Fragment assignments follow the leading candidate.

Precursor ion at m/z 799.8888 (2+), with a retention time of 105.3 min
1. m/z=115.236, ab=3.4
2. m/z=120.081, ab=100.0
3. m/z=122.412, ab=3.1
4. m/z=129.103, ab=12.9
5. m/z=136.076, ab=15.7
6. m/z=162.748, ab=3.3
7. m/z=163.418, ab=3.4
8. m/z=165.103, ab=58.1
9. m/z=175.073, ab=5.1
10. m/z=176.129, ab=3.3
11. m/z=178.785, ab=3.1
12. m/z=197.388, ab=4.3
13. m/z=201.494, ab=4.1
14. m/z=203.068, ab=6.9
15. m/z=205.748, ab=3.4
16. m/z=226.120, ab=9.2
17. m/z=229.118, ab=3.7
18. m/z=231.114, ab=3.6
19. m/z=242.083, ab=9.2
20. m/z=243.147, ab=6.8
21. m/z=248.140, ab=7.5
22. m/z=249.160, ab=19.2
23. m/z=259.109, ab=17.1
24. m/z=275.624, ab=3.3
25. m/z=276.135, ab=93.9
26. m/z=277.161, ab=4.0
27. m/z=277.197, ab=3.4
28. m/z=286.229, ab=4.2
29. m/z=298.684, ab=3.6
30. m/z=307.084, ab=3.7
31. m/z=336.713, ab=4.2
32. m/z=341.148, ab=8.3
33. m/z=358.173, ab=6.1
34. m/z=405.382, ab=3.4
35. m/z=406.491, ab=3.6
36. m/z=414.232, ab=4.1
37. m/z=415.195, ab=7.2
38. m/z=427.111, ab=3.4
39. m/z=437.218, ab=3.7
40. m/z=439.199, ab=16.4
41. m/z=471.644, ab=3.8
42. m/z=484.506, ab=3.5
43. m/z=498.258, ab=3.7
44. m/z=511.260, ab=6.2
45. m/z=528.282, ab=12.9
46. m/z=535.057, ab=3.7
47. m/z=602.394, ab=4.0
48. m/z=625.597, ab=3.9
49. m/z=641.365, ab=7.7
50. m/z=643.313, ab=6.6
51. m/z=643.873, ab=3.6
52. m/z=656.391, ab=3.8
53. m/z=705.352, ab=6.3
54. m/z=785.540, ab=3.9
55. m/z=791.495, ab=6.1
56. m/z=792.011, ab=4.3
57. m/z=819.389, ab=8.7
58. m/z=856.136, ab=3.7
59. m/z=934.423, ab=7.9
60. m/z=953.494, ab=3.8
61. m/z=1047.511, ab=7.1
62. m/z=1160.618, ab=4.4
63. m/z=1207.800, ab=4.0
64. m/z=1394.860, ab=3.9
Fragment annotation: {"120.081": "imm. F", "136.076": "imm. Y", "175.073": "int(DS-CO)", "203.068": "int(DS)", "229.118": "int(ID)", "243.147": "int(NK)", "248.140": "a2", "259.109": "b2-NH3", "276.135": "b2", "358.173": "int(DNK)", "415.195": "int(DNKG)", "439.199": "b3", "705.352": "y7", "819.389": "y8", "934.423": "y9", "1047.511": "y10"}
Sequence: FQYIIDNKGIDSDA [90%]
PTMs: none
Monoisotopic mass: 1597.7624 Da
Intensity explained: 52%
Protein: Cathepsin S (CTSS, P25774)
Location: 189-202
Neutral mass: 1597.763 Da
Order not shown by the fragments: F1-Q2, K8-A14

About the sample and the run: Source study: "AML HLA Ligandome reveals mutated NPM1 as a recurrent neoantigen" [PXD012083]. Sample from Homo sapiens. Sample details: material: peripheral blood mononuclear cells; clinical group: acute myeloid leukemia; extract: HLA-bound peptides (immunoprecipitation). No protease digestion was performed before the peptides were measured. Tandem mass spectra were obtained by HCD.